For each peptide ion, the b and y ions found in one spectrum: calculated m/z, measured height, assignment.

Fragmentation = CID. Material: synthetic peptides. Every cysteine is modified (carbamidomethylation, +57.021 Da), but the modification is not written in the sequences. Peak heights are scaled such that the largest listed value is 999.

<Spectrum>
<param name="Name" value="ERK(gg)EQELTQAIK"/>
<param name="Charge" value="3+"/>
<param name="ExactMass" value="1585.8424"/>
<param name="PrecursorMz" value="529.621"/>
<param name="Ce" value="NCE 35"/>
<moz>230.150 260.197 264.648 280.674 286.151 329.169 331.234 337.216 393.199 401.737 457.720 459.293 465.766 514.262 560.340 564.786 628.815 651.357 657.331 664.334 673.424 720.876 729.407 785.390 802.467 914.433 930.525</moz>
<abundance>20 60 10 30 30 40 110 50 100 20 220 190 120 380 999 40 40 20 110 150 829 150 50 50 420 30 60</abundance>
<ion>"y_4^2" "y_2" "b_3^2" "y_5^2" "b_2" "b_4^2" "y_3" "y_6^2" "b_5^2" "y_7^2" "b_6^2" "y_4" "y_8^2" "b_7^2" "y_5" "b_8^2" "b_9^2" "y_10^2" "b_4" "b_10^2" "y_6" "b_11^2" "y_11^2" "b_5" "y_7" "b_6" "y_8"</ion>
</Spectrum>

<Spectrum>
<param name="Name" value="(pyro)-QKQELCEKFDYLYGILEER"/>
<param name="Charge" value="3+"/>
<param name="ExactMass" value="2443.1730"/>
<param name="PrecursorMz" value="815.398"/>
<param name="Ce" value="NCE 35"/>
<moz>240.134 249.121 304.162 305.663 368.193 385.679 433.204 440.232 496.774 497.235 514.247 546.288 578.306 587.782 610.320 635.819 645.295 659.372 709.354 716.394 726.827 770.350 773.401 783.369 837.922 864.901 879.457 893.411 899.393 917.938 949.953 974.480 992.541 1006.495 1027.488 1039.001 1071.017 1103.030 1135.538 1155.604 1174.556 1270.631 1289.583 1417.700 1452.646 1565.730</moz>
<abundance>20 10 110 20 30 10 100 30 10 50 20 320 20 30 140 10 160 160 30 999 100 130 90 360 30 210 929 90 120 170 130 110 240 80 60 110 60 40 40 150 20 40 60 20 20 20</abundance>
<ion>"b_2" "b_4^2" "y_2" "b_5^2" "b_3" "b_6^2" "y_3" "y_7^2" "y_8^2" "b_4" "b_8^2" "y_4" "y_9^2" "b_9^2" "b_5" "y_10^2" "b_10^2" "y_5" "y_11^2" "y_6" "b_11^2" "b_6" "y_12^2" "b_12^2" "y_13^2" "b_13^2" "y_7" "b_14^2" "b_7" "y_14^2" "b_15^2" "y_15^2" "y_8" "b_16^2" "b_8" "y_16^2" "b_17^2" "y_17^2" "b_18^2" "y_9" "b_9" "y_10" "b_10" "y_11" "b_11" "b_12"</ion>
</Spectrum>

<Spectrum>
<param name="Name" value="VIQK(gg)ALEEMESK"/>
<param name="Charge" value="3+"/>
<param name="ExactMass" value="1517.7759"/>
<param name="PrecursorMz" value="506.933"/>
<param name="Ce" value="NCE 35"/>
<moz>147.113 213.160 234.145 292.182 312.139 327.700 341.218 363.187 376.660 384.242 433.202 448.764 468.721 494.228 513.285 578.805 583.356 589.790 623.271 643.326 653.819 654.393 686.842 710.361 752.313 767.477 865.397 896.520 936.434</moz>
<abundance>20 200 90 20 10 40 100 50 50 260 130 290 60 240 20 40 40 290 290 50 999 859 30 90 400 70 70 20 20</abundance>
<ion>"y_1" "b_2" "y_2" "b_4^2" "y_5^2" "b_5^2" "b_3" "y_3" "y_6^2" "b_6^2" "y_7^2" "b_7^2" "y_8^2" "y_4" "b_8^2" "b_9^2" "b_4" "y_9^2" "y_5" "b_10^2" "y_10^2" "b_5" "b_11^2" "y_11^2" "y_6" "b_6" "y_7" "b_7" "y_8"</ion>
</Spectrum>

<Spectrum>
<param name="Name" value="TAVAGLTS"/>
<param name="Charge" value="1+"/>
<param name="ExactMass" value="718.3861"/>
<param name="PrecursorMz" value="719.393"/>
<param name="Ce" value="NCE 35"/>
<moz>272.160 343.198 377.203 400.219 448.240 513.303 547.309 614.351</moz>
<abundance>40 100 20 70 170 999 150 819</abundance>
<ion>"b_3" "b_4" "y_4" "b_5" "y_5" "b_6" "y_6" "b_7"</ion>
</Spectrum>